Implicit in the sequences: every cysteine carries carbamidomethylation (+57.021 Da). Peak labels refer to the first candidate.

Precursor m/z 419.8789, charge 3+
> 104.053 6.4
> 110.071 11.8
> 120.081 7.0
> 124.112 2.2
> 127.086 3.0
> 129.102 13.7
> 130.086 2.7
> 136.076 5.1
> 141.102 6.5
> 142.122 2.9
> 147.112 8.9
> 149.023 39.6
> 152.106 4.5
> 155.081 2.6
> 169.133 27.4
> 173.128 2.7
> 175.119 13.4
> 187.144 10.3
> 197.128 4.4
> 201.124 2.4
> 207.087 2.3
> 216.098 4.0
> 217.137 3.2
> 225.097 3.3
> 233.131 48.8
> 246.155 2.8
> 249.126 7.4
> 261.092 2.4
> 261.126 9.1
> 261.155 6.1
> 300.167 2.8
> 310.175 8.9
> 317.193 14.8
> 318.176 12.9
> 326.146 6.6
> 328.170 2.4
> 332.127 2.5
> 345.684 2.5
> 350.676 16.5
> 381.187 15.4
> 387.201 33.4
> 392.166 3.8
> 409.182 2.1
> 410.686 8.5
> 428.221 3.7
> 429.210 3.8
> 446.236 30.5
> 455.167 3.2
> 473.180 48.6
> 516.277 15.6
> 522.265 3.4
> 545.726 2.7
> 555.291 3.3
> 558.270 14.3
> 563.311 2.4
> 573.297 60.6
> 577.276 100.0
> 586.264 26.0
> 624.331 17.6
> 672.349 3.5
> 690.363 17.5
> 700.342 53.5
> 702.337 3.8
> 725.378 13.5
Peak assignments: y(7) at 573.297 | b(4) at 473.180 | b(5) at 586.264 | y(6) at 516.277 | a(5) at 558.270 | y(1)-H2O at 129.102 | y(4) at 318.176 | immonium H at 110.071 | y(1) at 147.112 | b(3) at 326.146 | immonium M at 104.053 | y(3) at 261.155 | int(TGG) at 216.098 | b(5)-CH4SO at 522.265 | y(7)-H2O at 555.291 | b(2) at 225.097 | b(4)-H2O at 455.167 | y(4)-H2O at 300.167 | y(1)-NH3 at 130.086 | y(8)-NH3^2+ at 328.170 | b(2)-H2O at 207.087 | b(4)-CH4SO at 409.182
Putative peptide: HSTM(+15.99)LVGPTGGGK
P(correct): 0.99
Monoisotopic mass: 1256.6183 Da
Mass error: -2.7 ppm
Explained intensity: 32%
Bond coverage: 9 of 12
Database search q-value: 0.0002
Organism: Drosophila melanogaster
Likely interfering peptide: M(+15.99)IMEAAR (2+), giving y(1) at 175.119 | y(2) at 246.155 | b(2) at 261.126 | y(3) at 317.193 | b(3) at 392.166 | y(4) at 446.236 | y(5) at 577.276 | y(6) at 690.363

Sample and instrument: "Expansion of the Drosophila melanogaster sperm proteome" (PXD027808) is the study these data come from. Species: Drosophila melanogaster. Sperm in LDS buffer with reducing agent, 1D SDS-PAGE, in-gel trypsin digestion; nano C18 EASY-spray column, 120 min acetonitrile gradient; Q Exactive, data-dependent Top 20 MS/MS. Protein digestion was performed with trypsin. Acquired on Q Exactive.